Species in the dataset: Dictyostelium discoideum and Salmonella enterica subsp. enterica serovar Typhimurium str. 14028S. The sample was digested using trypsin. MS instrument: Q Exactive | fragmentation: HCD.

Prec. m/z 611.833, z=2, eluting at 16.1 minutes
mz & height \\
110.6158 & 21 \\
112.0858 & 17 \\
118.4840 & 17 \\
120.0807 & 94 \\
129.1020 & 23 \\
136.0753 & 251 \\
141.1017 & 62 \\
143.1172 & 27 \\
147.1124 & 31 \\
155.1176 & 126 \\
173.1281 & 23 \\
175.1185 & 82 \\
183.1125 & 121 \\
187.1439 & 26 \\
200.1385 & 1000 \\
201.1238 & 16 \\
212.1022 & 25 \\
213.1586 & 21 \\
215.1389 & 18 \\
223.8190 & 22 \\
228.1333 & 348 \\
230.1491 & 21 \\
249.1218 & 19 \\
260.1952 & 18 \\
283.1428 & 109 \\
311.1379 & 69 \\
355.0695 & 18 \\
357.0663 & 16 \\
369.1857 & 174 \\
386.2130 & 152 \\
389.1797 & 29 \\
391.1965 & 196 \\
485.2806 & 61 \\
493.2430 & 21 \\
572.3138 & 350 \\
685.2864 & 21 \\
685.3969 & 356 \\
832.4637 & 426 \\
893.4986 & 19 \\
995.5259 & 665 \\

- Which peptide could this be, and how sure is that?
  1. NIYFLSVPNR [confident, 99%]

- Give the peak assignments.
  200.1385 a2 | 995.5259 y8 | 832.4637 y7 | 685.3969 y6 | 572.3138 y5 | 228.1333 b2 | 136.0753 imm. Y | 391.1965 b3 | 369.1857 y3-NH3 | 386.2130 y3 | 183.1125 int LS-H2O | 283.1428 int YF-CO | 120.0807 imm. F | 175.1185 y1 | 311.1379 int YF | 485.2806 y4 | 212.1022 int PN | 173.1281 int LS-CO | 112.0858 imm. R-NH3 | 201.1238 int LS

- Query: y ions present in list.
  y1, y3, y4, y5, y6, y7 and y8.

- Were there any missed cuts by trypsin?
  The peptide contains none.

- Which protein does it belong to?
  TNF receptor-associated protein 1 homolog, mitochondrial (trap1, Q86L04, Dictyostelium discoideum), residues 512 to 521.